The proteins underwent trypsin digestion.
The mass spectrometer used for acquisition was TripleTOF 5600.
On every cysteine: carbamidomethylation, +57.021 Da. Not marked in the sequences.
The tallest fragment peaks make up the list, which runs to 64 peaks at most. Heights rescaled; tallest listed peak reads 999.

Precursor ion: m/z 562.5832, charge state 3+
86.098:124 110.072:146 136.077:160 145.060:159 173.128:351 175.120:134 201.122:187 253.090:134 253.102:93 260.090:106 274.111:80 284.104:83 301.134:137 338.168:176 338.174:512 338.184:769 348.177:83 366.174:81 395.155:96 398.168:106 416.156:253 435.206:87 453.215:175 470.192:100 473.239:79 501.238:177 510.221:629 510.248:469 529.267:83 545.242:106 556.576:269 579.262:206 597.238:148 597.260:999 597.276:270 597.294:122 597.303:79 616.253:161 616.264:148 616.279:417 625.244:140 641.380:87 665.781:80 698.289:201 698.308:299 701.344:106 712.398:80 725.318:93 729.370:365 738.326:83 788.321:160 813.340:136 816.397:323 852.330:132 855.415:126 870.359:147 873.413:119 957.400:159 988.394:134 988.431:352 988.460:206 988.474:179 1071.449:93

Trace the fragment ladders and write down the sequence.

The precursor appears at m/z 562.5832 with charge 3+; its neutral mass is 1684.728 Da.

y ions read from the C-terminal end; the starting point is water plus a proton (19.018):
y1 175.120: +156.102 = R
y2 338.184: +163.064 = Y
y3 453.215: +115.031 = D
y4 510.221: +57.006 = G
y5 597.260: +87.039 = S
y6 698.308: +101.048 = T
y7 813.340: +115.032 = D
y8 870.359: +57.019 = G
y9 957.400: +87.041 = S
End of the y ladder to MH+: 728.34 = a gap of unknown composition

With a proton (1.007) as the starting point, the b ladder from the N-terminus reads:
b2 201.122: +200.115 = a gap, perhaps L/I + S, or T + V
b4 501.238: +300.116 = a gap, perhaps H + Y, or N + W
b5 616.279: +115.041 = D
b6 729.370: +113.091 = L/I
b7 816.397: +87.027 = S
b8 873.413: +57.016 = G
b9 988.431: +115.018 = D

These steps get as far as (200.115 Da)(300.116 Da)DLSGDTSGDYR, leaving the gaps open. Read L as L or I.

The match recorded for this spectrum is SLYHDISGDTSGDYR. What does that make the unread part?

200.115 Da is SL, whose residues add up to 200.116.
300.116 Da is YH, whose residues add up to 300.122.
Whole peptide: calculated 1684.733 Da, measured 1684.728.

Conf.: confident
Assigned peaks: L/I immonium = 86.098 | H immonium = 110.072 | Y immonium = 136.077 | int(SG) = 145.060 | a2 = 173.128 | y1 = 175.120 | b2 = 201.122 | int(SGD) = 260.090 | y2 = 338.184 | y7-H2O 2+ = 398.168 | int(YHD) = 416.156 | y3-H2O = 435.206 | y3 = 453.215 | y9-H2O 2+ = 470.192 | b4 = 501.238 | y4 = 510.221 | b10 2+ = 545.242 | p-H2O 3+ = 556.576 | y5-H2O = 579.262 | y5 = 597.260 | b5 = 616.279 | b13-H2O 2+ = 665.781 | y6 = 698.308 | b6 = 729.370 | y7 = 813.340 | b7 = 816.397 | b8-H2O = 855.415 | y8 = 870.359 | b8 = 873.413 | y9 = 957.400 | b9 = 988.431